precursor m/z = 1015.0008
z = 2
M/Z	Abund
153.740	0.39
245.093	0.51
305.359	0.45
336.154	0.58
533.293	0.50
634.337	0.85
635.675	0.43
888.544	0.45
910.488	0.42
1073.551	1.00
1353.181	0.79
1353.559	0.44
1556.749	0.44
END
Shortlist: {"M(ox)PEVQQNIYYITGESLK": "90%"}
Modifications: oxidation on M1 | Chemical formula: C90H141N21O30S | Monoisotopic mass: 2027.9874 Da | Precursor mass error: -0.2 ppm | Stretches of unproven order: M1-P2, E3-I8, Y10-I11, G13-K17
Identified fragments:
ion	m/z
b(2)	245.093
y(5)	533.293
y(6)	634.337
y(8)	910.488
y(9)	1073.551

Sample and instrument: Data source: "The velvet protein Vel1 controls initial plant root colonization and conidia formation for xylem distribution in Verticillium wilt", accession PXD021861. Sample: Verticillium dahliae JR2. Experimental condition: strain: JR2; material: mycelium; medium: potato dextrose medium; time: 72 h growth; extract: GFP-Trap affinity pull-down. The peptides come from proteins digested with trypsin. For these measurements the instrument was Q Exactive HF. Processing: isotope clusters collapsed and converted to charge 1; other peaks left as measured.